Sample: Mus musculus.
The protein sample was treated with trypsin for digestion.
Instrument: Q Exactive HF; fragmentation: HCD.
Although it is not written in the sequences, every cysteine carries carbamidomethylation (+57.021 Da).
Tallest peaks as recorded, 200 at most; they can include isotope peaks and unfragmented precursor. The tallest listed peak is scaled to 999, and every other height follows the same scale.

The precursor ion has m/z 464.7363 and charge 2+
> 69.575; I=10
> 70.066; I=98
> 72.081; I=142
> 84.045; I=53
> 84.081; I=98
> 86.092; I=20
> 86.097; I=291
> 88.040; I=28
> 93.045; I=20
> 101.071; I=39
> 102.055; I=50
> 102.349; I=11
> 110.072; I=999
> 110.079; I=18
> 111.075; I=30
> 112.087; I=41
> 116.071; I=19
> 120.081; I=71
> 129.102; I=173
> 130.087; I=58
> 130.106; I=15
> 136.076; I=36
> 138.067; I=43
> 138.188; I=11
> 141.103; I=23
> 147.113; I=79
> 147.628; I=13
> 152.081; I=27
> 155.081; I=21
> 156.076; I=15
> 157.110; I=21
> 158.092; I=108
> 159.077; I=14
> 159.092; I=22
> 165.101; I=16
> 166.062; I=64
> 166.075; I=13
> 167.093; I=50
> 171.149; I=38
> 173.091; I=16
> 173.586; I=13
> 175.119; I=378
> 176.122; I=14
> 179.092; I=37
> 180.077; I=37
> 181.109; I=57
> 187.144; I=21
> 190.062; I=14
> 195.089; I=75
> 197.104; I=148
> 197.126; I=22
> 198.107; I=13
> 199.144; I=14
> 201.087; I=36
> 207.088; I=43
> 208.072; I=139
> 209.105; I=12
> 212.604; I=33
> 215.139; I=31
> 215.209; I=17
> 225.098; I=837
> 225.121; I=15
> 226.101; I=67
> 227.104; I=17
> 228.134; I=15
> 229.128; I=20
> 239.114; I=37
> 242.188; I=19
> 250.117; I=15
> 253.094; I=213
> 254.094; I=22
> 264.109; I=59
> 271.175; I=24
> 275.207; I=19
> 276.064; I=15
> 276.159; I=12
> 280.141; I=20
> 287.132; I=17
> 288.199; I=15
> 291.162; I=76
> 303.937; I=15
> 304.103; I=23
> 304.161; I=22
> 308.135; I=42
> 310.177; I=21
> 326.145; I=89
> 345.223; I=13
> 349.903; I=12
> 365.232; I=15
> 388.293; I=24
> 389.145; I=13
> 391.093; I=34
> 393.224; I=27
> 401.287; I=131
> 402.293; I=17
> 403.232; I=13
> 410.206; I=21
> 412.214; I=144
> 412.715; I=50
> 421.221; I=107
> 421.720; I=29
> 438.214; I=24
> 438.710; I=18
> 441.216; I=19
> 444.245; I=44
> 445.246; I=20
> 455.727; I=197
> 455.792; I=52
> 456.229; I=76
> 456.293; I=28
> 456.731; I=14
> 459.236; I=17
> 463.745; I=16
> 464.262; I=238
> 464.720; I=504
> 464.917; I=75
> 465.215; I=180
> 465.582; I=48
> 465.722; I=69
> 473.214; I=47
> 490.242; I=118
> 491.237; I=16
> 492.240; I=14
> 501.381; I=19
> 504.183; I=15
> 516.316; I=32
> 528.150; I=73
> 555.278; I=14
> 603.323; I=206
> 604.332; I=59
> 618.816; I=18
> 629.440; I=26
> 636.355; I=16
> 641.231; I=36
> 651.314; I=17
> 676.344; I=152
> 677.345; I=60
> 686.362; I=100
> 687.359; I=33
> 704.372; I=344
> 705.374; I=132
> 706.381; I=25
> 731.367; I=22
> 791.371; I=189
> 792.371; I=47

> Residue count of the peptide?
7 residues.

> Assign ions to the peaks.
110.072 is imm H | 225.098 is b2 | 175.119 is y1 | 704.372 is y5 | 86.097 is imm L/I | 603.323 is y4 | 455.727 is precursor-H2O^2+ | 197.104 is a2 | 412.214 is y6-H2O^2+ | 705.374 is y5 isotope | 490.242 is y3 | 158.092 is y1-NH3 | 421.221 is y6^2+ | 686.362 is y5-H2O | 326.145 is b3 | 456.229 is precursor-H2O^2+ isotope | 226.101 is b2 isotope | 604.332 is y4 isotope | 84.045 is imm E-H2O | 102.055 is imm E | 412.715 is y6-H2O^2+ isotope | 473.214 is y3-NH3 | 207.088 is b2-H2O | 308.135 is b3-H2O | 112.087 is imm R-NH3 | 239.114 is int(HT) | 215.139 is int(TI) | 111.075 is imm H isotope | 421.720 is y6^2+ isotope | 706.381 is y5 2nd isotope | 304.161 is y2 | 197.126 is int(TI-H2O) | 159.092 is imm W | 157.110 is y1-H2O | 187.144 is int(TI-CO) | 227.104 is b2 2nd isotope | 287.132 is y2-NH3 | 176.122 is y1 isotope | 456.731 is precursor-H2O^2+ 2nd isotope | 198.107 is a2 isotope

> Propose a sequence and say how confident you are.
SHTIWER 0.99
Probably mixed in: HDCDLLR [z=2] - 253.094 is b2 | 401.287 is y3 | 516.316 is y4 | 528.150 is b4 | 641.231 is b5 | 676.344 is y5 | 791.371 is y6